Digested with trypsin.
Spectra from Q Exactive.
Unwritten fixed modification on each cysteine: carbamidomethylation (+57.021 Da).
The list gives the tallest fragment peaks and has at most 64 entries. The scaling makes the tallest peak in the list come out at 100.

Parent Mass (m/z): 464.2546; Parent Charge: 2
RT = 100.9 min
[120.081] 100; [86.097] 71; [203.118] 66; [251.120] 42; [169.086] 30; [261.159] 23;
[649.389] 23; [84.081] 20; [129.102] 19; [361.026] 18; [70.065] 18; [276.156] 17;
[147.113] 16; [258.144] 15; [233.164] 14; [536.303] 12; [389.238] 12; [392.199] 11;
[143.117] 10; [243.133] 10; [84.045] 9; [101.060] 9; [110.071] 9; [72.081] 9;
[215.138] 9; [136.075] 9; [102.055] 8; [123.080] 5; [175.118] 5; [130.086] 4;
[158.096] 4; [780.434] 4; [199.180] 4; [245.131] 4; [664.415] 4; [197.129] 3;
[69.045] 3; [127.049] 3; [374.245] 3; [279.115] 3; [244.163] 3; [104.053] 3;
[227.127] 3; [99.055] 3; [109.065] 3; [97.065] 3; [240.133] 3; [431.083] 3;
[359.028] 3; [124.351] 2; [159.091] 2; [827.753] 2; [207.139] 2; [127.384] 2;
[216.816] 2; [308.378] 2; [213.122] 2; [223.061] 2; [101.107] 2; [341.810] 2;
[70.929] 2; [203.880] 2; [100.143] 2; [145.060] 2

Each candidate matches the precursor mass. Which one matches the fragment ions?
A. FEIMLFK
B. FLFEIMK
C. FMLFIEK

Candidate C, FMLFIEK.

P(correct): 0.99
Fragment annotation: 84.045 [immonium E-H2O] | 84.081 [immonium K-NH3] | 86.097 [immonium L/I] | 101.107 [immonium K] | 102.055 [immonium E] | 104.053 [immonium M] | 120.081 [immonium F] | 129.102 [y1-H2O] | 130.086 [y1-NH3] | 147.113 [y1] | 215.138 [int(IE-CO)] | 233.164 [int(LF-CO)] | 243.133 [int(IE)] | 245.131 [int(ML)] | 251.120 [a2] | 258.144 [y2-H2O] | 261.159 [int(LF)] | 276.156 [y2] | 279.115 [b2] | 374.245 [int(LFI)] | 389.238 [y3] | 392.199 [b3] | 536.303 [y4] | 649.389 [y5] | 780.434 [y6]